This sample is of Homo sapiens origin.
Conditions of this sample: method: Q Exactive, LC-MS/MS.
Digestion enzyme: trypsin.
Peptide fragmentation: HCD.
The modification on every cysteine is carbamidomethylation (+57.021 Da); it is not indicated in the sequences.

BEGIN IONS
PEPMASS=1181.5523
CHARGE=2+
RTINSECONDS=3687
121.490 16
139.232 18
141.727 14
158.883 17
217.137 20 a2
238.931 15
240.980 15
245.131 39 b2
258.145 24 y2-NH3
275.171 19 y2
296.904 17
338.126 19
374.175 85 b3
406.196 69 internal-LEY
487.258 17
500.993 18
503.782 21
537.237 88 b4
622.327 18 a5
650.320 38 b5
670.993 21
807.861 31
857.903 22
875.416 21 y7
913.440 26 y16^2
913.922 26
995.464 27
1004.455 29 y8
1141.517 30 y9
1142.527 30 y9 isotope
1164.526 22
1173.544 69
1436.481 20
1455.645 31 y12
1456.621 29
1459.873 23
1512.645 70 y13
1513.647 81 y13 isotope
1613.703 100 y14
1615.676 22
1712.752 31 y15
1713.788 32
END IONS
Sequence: MLEYLVTGGQEHETNEQQQK
How sure: 99%
Mods: none
Theoretical neutral mass: 2361.0907 Da
Precursor mass error: -0.3 ppm
Explained intensity: 62%
From protein: Large neutral amino acids transporter small subunit 3 (SLC43A1, O75387)
Protein positions: 328-347
Neutral mass: 2361.090 Da